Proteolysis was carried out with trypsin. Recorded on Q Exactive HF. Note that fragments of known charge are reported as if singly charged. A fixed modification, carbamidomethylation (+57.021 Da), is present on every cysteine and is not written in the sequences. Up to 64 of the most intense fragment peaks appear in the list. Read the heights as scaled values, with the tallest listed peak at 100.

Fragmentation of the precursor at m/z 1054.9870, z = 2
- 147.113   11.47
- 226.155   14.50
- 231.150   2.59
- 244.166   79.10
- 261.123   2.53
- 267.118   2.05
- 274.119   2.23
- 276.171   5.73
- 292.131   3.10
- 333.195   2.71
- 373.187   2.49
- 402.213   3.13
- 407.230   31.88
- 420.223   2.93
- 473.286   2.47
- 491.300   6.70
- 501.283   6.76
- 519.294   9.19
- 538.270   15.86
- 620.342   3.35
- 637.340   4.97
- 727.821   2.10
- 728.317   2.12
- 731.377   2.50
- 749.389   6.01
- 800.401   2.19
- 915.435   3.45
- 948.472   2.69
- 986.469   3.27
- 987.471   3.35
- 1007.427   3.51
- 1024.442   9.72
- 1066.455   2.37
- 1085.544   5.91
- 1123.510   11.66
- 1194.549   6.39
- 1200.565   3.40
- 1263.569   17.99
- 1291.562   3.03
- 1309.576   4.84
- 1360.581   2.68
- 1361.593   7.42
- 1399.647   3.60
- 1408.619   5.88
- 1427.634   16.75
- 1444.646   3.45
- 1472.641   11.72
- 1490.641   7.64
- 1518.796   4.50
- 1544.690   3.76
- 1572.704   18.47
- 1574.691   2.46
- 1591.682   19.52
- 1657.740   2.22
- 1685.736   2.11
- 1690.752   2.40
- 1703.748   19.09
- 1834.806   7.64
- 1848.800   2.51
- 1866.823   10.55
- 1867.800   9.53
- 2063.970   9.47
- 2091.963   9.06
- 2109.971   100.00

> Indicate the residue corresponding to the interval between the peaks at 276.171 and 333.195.
Taking the difference yields 57.024, in agreement with glycine (G), residue mass 57.021.

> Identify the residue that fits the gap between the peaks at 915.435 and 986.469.
The interval measures 71.034 and matches alanine (A), residue mass 71.037.

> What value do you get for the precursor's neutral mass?
2107.959 Da. Working: subtract the proton mass 1.00728 from the m/z, then multiply by 2.

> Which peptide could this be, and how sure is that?
#1 KFGSVTECDVAS[Formyl]YVMYPK | 0.90

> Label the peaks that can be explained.
y1 147.113
y2-H2O 226.155
y2 244.166
YP internal 261.123
FGS-H2O internal 274.119
b2 276.171
FGS internal 292.131
b3 333.195
b4-H2O 402.213
y3 407.230
b4 420.223
a5 491.300
b5-H2O 501.283
b5 519.294
y4 538.270
b6 620.342
y5 637.340
b13-H2O^2 727.821
b13-NH3^2 728.317
b7-H2O 731.377
b7 749.389
y6 800.401
y7 915.435
y8 986.469
y8 isotope 987.471
b9 1024.442
y9 1085.544
b10 1123.510
b11 1194.549
y10 1200.565
b12-H2O 1291.562
b12 1309.576
a13 1444.646
b13 1472.641
b15-NH3 1685.736
b16-NH3 1848.800

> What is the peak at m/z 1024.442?
The ion observed at m/z 1024.442 is b9. It represents the first 9 residues (KFGSVTECD), charge 1+.

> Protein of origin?
Pyruvate carboxylase (SMACR_05967, A0A8S8ZUM7), residues 967 to 984.

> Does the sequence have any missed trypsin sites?
1 (after K1).